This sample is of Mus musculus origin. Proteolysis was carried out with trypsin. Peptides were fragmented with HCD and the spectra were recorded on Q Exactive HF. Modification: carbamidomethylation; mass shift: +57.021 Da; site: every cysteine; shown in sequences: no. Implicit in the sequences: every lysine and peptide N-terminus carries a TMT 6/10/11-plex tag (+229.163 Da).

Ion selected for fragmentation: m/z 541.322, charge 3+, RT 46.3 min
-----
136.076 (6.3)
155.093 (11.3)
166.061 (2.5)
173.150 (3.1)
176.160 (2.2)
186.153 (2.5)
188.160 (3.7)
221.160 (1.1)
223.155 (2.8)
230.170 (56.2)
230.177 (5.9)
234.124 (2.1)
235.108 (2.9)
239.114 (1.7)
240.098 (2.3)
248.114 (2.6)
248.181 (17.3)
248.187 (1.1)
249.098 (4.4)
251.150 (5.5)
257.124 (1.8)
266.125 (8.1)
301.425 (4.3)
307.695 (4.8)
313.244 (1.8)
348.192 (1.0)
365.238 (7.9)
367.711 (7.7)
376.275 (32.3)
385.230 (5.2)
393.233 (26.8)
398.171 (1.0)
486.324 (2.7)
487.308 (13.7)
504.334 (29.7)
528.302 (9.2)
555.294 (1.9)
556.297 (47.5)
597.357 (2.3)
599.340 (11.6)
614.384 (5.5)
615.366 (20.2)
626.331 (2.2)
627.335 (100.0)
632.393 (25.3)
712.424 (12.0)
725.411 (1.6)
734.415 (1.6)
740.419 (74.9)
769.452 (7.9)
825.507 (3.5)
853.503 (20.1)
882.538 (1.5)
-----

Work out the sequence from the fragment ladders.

The precursor ion (m/z 541.322, charge 3+) has a neutral mass of 1620.944 Da.

y series (read from the C-terminus; start 19.018, water plus a proton):
y1 376.275: +357.257 = K(+229.16)
y2 504.334: +128.059 = Q
y3 632.393: +128.059 = Q
y4 769.452: +137.059 = H
y5 882.538: +113.086 = L/I
From the last y ion up to MH+: 739.41 = an unresolved gap

Stepping through the b ions from the N-terminus, beginning from a proton (1.007):
b1 393.233: +392.226 = Y with the terminal +229.16
b2 556.297: +163.064 = Y
b3 627.335: +71.038 = A
b4 740.419: +113.084 = L/I
b5 853.503: +113.084 = L/I

It matches YYALLHQQK, which is 1620.939 Da by calculation. The ladders do not distinguish L from I.

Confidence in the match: confident
Assignments: immonium Y (136.076) | int. LH-CO (223.155) | whole tag (230.170) | int. YA (235.108) | int. LH (251.150) | int. QQ (257.124) | int. HQ (266.125) | int. YAL (348.192) | a1 (365.238) | y1 (376.275) | y4²⁺ (385.230) | b1 (393.233) | y2-H2O (486.324) | y2-NH3 (487.308) | y2 (504.334) | a2 (528.302) | b2 (556.297) | a3 (599.340) | y3-H2O (614.384) | y8²⁺ (615.366) | b3 (627.335) | y3 (632.393) | a4 (712.424) | b4 (740.419) | y4 (769.452) | a5 (825.507) | b5 (853.503) | y5 (882.538)